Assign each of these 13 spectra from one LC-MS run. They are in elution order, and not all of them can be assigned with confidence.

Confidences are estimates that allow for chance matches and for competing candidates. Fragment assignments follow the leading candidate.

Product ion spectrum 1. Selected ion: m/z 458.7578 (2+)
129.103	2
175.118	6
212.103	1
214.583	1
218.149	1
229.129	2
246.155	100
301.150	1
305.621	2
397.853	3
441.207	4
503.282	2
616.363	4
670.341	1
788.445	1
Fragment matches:
  129.103 y1-H2O
  212.103 b3-H2O
  218.149 y2
  301.150 b4
  503.282 y4
  616.363 y5
  788.445 y7
Assignment: GATAIK[Acetyl]DAK 0.90
Calculated mass: 915.5025 Da
Error: -1.6 ppm
Precursor neutral mass: 915.501 Da

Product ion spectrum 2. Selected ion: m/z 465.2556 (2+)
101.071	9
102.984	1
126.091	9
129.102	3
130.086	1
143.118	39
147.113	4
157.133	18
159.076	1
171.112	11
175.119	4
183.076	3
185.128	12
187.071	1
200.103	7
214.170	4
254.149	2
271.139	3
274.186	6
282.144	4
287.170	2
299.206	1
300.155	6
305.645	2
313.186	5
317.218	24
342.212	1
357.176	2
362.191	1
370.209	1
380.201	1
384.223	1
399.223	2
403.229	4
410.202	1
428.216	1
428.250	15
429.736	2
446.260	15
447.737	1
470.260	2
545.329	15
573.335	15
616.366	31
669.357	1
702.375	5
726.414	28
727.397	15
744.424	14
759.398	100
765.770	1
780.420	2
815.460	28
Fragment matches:
  126.091 K(ac)-NH3 immonium
  143.118 a2
  171.112 b2
  175.119 y1
  274.186 y2
  287.170 y4^2+
  357.176 b4
  380.201 y6^2+
  399.223 internal K[Acetyl]EV
  403.229 y3
  429.736 y7^2+
  573.335 y4
  702.375 y5
  759.398 y6
Assignment: AVGEK[Acetyl]EVR 0.99
Calculated mass: 928.4978 Da
Error: -1.2 ppm
Precursor neutral mass: 928.497 Da

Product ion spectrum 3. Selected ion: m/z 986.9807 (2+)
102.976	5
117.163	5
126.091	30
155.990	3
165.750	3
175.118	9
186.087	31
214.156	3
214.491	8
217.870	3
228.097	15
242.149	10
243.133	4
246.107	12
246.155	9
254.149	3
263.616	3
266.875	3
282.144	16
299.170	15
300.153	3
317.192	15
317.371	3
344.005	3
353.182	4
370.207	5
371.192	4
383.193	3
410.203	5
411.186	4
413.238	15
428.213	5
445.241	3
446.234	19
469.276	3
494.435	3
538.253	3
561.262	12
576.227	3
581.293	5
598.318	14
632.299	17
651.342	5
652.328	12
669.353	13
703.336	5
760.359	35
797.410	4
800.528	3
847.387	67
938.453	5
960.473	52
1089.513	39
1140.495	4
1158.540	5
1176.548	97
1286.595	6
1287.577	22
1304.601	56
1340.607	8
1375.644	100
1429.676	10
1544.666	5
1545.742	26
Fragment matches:
  126.091 K(ac)-NH3 immonium
  175.118 y1
  186.087 b2
  214.156 internal K[Acetyl]A-CO
  242.149 internal K[Acetyl]A
  243.133 internal LE
  246.155 y2
  282.144 b3-NH3
  299.170 b3
  300.153 internal EK[Acetyl]
  317.192 y3
  353.182 internal EK[Acetyl]A-H2O
  370.207 internal K[Acetyl]AQ
  371.192 internal EK[Acetyl]A
  410.203 b4-H2O
  411.186 b4-NH3
  413.238 internal LEK[Acetyl]
  428.213 b4
  446.234 y4
  561.262 y5
  581.293 b5-NH3
  598.318 b5
  632.299 y6
  651.342 b6-H2O
  652.328 b6-NH3
  669.353 b6
  703.336 y7
  760.359 y8
  797.410 b7
  847.387 y9
  960.473 y10
  1089.513 y11
  1158.540 y12-H2O
  1176.548 y12
  1286.595 y13-H2O
  1287.577 y13-NH3
  1304.601 y13
  1375.644 y14
  1545.742 y15
Assignment: ANLEK[Acetyl]AQSELSGAADEAAR 0.99
Calculated mass: 1971.9498 Da
Error: -1.5 ppm
Precursor neutral mass: 1971.947 Da

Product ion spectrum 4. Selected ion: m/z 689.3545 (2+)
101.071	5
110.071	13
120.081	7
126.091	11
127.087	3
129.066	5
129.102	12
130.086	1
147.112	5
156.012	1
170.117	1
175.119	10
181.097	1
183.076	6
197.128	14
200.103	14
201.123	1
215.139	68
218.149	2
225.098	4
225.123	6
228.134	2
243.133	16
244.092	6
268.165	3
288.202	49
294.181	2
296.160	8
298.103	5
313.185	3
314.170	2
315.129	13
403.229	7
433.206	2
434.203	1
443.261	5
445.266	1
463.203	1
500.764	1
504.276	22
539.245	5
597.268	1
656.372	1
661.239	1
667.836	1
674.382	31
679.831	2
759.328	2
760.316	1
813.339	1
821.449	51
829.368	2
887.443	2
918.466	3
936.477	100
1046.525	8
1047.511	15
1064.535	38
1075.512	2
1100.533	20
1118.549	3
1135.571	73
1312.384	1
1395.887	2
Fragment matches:
  101.071 Q immonium
  120.081 F immonium
  126.091 K(ac)-NH3 immonium
  175.119 y1
  200.103 internal AQ
  215.139 a2
  225.123 b2-H2O
  243.133 b2
  244.092 internal QD
  288.202 y2
  296.160 b3-H2O
  313.185 internal IAQ
  314.170 b3
  315.129 internal AQD
  403.229 y3
  433.206 internal DFK[Acetyl]
  504.276 y4
  539.245 b5-H2O
  656.372 y5-H2O
  674.382 y5
  821.449 y6
  918.466 y7-H2O
  936.477 y7
  1046.525 y8-H2O
  1047.511 y8-NH3
  1064.535 y8
  1118.549 y9-NH3
  1135.571 y9
Assignment: EIAQDFK[Acetyl]TDLR 0.99
Calculated mass: 1376.6936 Da
Error: +0.6 ppm
Precursor neutral mass: 1376.694 Da

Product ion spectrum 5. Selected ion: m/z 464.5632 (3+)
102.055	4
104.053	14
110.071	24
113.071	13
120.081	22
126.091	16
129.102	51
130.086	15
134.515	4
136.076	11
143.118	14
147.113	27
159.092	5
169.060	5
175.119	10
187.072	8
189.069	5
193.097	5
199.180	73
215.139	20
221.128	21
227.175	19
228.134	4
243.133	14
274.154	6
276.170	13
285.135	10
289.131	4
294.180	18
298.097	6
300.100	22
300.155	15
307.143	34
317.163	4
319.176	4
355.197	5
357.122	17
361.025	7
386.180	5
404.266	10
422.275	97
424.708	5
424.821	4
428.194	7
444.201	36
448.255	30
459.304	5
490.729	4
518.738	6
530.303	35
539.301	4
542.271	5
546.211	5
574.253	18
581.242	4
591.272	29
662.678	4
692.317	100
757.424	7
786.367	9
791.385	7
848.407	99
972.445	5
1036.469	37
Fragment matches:
  102.055 E immonium
  104.053 M immonium
  110.071 H immonium
  120.081 F immonium
  129.102 y1-H2O
  130.086 y1-NH3
  147.113 y1
  169.060 internal EG-H2O
  187.072 internal EG
  189.069 internal GM
  199.180 a2
  215.139 internal LE-CO
  227.175 b2
  243.133 internal LE
  285.135 internal FH
  289.131 y2-H2O
  298.097 internal HC[Carbamidomethyl]
  300.155 internal LEG
  307.143 y2
  386.180 internal TFH
  424.708 y7^2+
  444.201 y3
  518.738 y9^2+
  546.211 internal TFHC[Carbamidomethyl]
  591.272 y4
  692.317 y5
  791.385 y6
  848.407 y7
  1036.469 y9
Assignment: ILEGMGVTFHC[Carbamidomethyl]K 0.99
Calculated mass: 1390.6737 Da
Error: -4.3 ppm
Precursor neutral mass: 1390.668 Da

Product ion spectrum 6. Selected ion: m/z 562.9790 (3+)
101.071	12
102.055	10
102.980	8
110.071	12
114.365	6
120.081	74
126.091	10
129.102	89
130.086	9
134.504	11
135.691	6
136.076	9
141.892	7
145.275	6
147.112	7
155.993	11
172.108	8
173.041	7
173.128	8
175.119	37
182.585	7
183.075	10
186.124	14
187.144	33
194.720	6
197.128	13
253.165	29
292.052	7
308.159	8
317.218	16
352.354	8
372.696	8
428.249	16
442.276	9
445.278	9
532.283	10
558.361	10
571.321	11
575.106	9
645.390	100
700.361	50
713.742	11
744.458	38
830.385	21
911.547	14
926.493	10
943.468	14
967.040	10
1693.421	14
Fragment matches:
  101.071 Q immonium
  102.055 E immonium
  126.091 K(ac)-NH3 immonium
  129.102 y1-H2O
  130.086 y1-NH3
  147.112 y1
  317.218 y2
  428.249 y3-NH3
  445.278 y3
  558.361 y4
  645.390 y5
  744.458 y6
  830.385 b7
  943.468 b8
Assignment: SKQLEDELVSLQK[Acetyl]K 0.99
Calculated mass: 1685.9200 Da
Error: -2.8 ppm
Precursor neutral mass: 1685.915 Da

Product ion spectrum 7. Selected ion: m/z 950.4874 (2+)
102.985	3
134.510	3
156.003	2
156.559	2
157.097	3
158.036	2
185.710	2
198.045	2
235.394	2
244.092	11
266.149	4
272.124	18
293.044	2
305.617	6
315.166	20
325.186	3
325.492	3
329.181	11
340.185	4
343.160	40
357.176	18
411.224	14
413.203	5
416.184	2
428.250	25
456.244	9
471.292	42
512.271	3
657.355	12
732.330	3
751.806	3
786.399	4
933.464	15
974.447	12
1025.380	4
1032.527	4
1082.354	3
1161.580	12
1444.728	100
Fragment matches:
  157.097 b2
  244.092 internal GDA
  272.124 b3
  315.166 a4
  325.186 internal PGK[Acetyl]
  343.160 b4
  357.176 internal GDAI
  413.203 internal PSVE
  428.250 a5
  456.244 b5
  471.292 y4
  512.271 internal PSVEV
  657.355 y6
  786.399 y7
  933.464 y8
  1032.527 y9
  1161.580 y10
  1444.728 y13
Assignment: VGDAIPSVEVFEGEPGK[Acetyl]K 0.85 or VGDAIPSVEVFEGEPGKK[Acetyl] 0.10
Calculated mass: 1898.9626 Da
Error: -1.2 ppm
Precursor neutral mass: 1898.960 Da

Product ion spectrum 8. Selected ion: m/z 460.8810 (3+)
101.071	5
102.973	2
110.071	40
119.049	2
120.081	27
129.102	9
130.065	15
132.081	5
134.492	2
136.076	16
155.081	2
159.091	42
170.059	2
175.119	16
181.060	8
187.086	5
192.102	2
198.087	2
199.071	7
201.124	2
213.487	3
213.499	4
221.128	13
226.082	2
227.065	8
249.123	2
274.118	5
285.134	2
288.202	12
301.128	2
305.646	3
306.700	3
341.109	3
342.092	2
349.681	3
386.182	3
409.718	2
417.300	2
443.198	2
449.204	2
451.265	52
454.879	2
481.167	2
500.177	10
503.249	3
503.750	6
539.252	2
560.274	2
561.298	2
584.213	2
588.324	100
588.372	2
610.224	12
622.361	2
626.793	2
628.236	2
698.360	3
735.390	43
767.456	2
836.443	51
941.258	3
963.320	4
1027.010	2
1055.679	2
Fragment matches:
  101.071 a1
  110.071 H immonium
  120.081 F immonium
  136.076 Y immonium
  159.091 W immonium
  175.119 y1
  221.128 internal TF-CO
  226.082 b2-H2O
  227.065 b2-NH3
  249.123 internal TF
  285.134 internal FH
  288.202 y2
  301.128 internal HY
  341.109 b3-H2O
  342.092 b3-NH3
  386.182 internal TFH
  409.718 y6-H2O^2+
  451.265 y3
  454.879 precursor-H2O^3+
  503.249 y7-NH3^2+
  560.274 y8-H2O^2+
  588.324 y4
  626.793 y9^2+
  628.236 b5-H2O
  735.390 y5
  836.443 y6
Assignment: QDDWTFHYLR 0.99
Calculated mass: 1379.6258 Da
Error: -3.4 ppm
Precursor neutral mass: 1379.621 Da

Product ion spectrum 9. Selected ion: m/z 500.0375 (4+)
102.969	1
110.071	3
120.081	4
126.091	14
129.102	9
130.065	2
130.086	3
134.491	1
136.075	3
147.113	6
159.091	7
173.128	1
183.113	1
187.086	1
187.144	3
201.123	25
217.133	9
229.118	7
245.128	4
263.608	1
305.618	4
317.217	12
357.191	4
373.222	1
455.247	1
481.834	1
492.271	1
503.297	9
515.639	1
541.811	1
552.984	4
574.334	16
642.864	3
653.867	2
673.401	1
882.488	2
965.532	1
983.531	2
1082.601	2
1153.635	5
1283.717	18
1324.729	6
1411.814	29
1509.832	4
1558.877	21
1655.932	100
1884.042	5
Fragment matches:
  120.081 F immonium
  126.091 K(ac)-NH3 immonium
  129.102 y1-H2O
  130.086 y1-NH3
  147.113 y1
  159.091 W immonium
  201.123 a2
  217.133 internal PF-CO
  229.118 b2
  245.128 internal PF
  317.217 y2
  357.191 internal WK[Acetyl]
  373.222 internal PFK
  503.297 y3
  574.334 y4
  653.867 b12-H2O^2+
  673.401 y5
  1283.717 y11
  1324.729 b12
  1411.814 y12
  1558.877 y13
  1655.932 y14
  1884.042 y16
Assignment: IDIPFKGRPQATVAWK[Acetyl]K 0.99
Calculated mass: 1996.1258 Da
Error: -2.5 ppm
Precursor neutral mass: 1996.121 Da

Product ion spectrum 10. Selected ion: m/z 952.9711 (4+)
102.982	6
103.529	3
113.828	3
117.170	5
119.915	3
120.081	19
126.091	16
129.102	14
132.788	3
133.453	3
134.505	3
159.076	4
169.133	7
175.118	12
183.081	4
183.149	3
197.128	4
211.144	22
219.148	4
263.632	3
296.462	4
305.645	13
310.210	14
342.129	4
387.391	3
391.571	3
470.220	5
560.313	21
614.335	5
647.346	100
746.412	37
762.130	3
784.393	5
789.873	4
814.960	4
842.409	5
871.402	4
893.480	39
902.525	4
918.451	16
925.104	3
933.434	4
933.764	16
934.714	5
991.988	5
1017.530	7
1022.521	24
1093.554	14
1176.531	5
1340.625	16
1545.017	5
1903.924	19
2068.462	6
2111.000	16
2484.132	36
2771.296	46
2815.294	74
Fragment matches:
  120.081 F immonium
  126.091 K(ac)-NH3 immonium
  169.133 internal PV-CO
  175.118 y1
  183.149 a2
  197.128 internal PV
  211.144 b2
  310.210 b3
  342.129 internal PED
  470.220 internal PEDK
  560.313 y5
  614.335 b11^2+
  647.346 y6
  746.412 y7
  784.393 y14^2+
  893.480 y8
  1022.521 y9
  1093.554 y10
  1340.625 y12
  2111.000 y18
Assignment: IPVPEDKYTALVDQEEK[Acetyl]EDVKSC[Carbamidomethyl]AEFVSGSQLR 0.55 or IPVPEDK[Acetyl]YTALVDQEEKEDVKSC[Carbamidomethyl]AEFVSGSQLR 0.30 or none of these 0.15
Precursor neutral mass: 3807.855 Da

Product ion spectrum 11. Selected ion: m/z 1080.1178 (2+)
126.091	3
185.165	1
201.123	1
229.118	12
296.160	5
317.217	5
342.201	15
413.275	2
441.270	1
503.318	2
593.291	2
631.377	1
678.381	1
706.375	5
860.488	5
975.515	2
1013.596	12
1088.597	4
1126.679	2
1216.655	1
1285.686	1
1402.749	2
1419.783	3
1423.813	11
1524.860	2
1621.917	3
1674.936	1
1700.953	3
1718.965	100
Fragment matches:
  126.091 K(ac)-NH3 immonium
  201.123 a2
  229.118 b2
  296.160 internal PPT
  317.217 y2
  342.201 b3
  413.275 a4
  441.270 b4
  503.318 y4
  593.291 internal PPTPAE
  631.377 y5
  1013.596 y9
  1126.679 y10
  1423.813 y13
  1524.860 y14
  1621.917 y15
  1700.953 y16-H2O
  1718.965 y16
Assignment: VELVPPTPAEIPTAIQSVK[Acetyl]K 0.95
Calculated mass: 2158.2249 Da
Error: -1.8 ppm
Precursor neutral mass: 2158.221 Da

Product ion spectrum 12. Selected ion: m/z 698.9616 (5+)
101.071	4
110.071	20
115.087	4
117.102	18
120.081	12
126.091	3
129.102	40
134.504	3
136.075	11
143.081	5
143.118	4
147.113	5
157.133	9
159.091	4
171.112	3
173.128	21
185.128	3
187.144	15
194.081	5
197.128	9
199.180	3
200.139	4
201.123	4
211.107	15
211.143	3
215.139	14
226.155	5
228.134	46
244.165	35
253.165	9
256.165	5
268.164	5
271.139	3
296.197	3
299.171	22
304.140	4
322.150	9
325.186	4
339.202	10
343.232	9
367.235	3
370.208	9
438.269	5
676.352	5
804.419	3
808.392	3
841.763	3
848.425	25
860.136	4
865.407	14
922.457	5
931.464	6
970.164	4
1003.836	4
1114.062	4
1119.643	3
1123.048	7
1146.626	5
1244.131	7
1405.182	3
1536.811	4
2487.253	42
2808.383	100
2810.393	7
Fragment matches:
  101.071 Q immonium
  110.071 H immonium
  115.087 internal AA-CO
  129.102 y1-H2O
  136.075 Y immonium
  143.081 internal AA
  143.118 internal GI-CO
  147.113 y1
  157.133 internal AL-CO
  159.091 W immonium
  171.112 internal GI
  173.128 internal TV-CO
  185.128 internal AL
  187.144 internal LT-CO
  197.128 internal VP
  200.139 a2
  201.123 internal TV
  211.107 b2-NH3
  215.139 internal LT
  226.155 y2-H2O
  228.134 b2
  244.165 y2
  256.165 internal AAL
  271.139 internal QAA
  299.171 b3
  304.140 internal PSH-H2O
  322.150 internal PSH
  343.232 y3
  370.208 b4
  808.392 y14^2+
  865.407 y15^2+
  1114.062 y20^2+
  1146.626 y10
  1244.131 y22^2+
  2487.253 y22
  2808.383 y25
Assignment: VQAALTVPSHPYGITLLNC[Carbamidomethyl]DGHSMTLGWKVPK 0.90
Calculated mass: 3489.7901 Da
Error: -5.3 ppm
Precursor neutral mass: 3489.772 Da

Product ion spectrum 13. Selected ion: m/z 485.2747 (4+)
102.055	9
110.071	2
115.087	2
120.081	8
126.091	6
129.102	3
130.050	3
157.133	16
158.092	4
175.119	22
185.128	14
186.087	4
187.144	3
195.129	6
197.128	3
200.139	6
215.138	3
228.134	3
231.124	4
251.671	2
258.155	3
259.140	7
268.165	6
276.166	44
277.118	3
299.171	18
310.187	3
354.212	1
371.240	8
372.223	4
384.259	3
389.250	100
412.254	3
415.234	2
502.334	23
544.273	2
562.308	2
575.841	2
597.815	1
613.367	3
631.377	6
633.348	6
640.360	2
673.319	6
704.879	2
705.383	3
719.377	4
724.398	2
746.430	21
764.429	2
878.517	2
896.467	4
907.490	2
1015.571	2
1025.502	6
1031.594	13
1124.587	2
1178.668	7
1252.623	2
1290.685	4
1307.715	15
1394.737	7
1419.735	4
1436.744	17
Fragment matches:
  102.055 E immonium
  110.071 H immonium
  120.081 F immonium
  126.091 K(ac)-NH3 immonium
  157.133 a2
  158.092 y1-NH3
  175.119 y1
  185.128 b2
  186.087 internal AN
  187.144 internal LT-CO
  195.129 y3^2+
  197.128 internal LT-H2O
  200.139 internal NL-CO
  215.138 internal LT
  228.134 internal NL
  251.671 y4^2+
  258.155 y2-H2O
  259.140 y2-NH3
  268.165 internal PK[Acetyl]
  276.166 y2
  277.118 internal FE
  299.171 b3
  371.240 y3-H2O
  372.223 y3-NH3
  384.259 a4
  389.250 y3
  412.254 b4
  415.234 internal PK[Acetyl]F
  502.334 y4
  544.273 internal PK[Acetyl]FE
  613.367 y5-H2O
  631.377 y5
  673.319 internal PK[Acetyl]FEE
  746.430 b7-H2O
  907.490 y7
  1031.594 b9
  1178.668 b10
  1290.685 b11-NH3
  1307.715 b11
  1419.735 b12-NH3
  1436.744 b12
Assignment: LANLSKHPK[Acetyl]FEEILTR 0.90 or LANLSK[Acetyl]HPKFEEILTR 0.10
Calculated mass: 1937.0734 Da
Error: -1.9 ppm
Precursor neutral mass: 1937.070 Da

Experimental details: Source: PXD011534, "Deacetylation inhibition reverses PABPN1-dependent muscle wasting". This sample is of Mus musculus origin. The study asks how reduced PABPN1 levels cause muscle wasting by comparing proteome and acetylome of mouse muscles expressing shRNA against PABPN1 with control muscles. Acetylated peptides were enriched with anti-acetyl-lysine beads and analysed alongside total proteomes. Recorded for this sample: genotype: PABPN1 knockdown (shRNA); extract: acetyl-lysine peptide enrichment. The proteins had been digested by trypsin. Instrument used: Q Exactive.